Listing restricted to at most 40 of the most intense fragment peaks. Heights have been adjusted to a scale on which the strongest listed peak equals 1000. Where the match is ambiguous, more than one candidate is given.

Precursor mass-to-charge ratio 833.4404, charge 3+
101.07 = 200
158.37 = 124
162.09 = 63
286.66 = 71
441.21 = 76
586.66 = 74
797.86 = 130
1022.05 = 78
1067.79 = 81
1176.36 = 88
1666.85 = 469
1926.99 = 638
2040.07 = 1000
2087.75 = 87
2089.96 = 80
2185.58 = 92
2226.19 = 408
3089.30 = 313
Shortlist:
1. SGQSVIFNESVDHGPFPLAQLKK [60%]
2. another sequence or form [40%]
Measured neutral mass: 2497.299 Da
Ions assigned:
2040.07 → y18
1926.99 → y17
2226.19 → y20
101.07 → imm. Q
441.21 → b5-H2O

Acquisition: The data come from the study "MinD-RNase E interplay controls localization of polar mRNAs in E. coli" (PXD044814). The biological source of the sample is Escherichia coli. Proteolysis: trypsin. The experiment used Q Exactive Plus as its mass spectrometer. Multiply charged fragments may be listed at their singly charged m/z, since the data were charge-deconvoluted.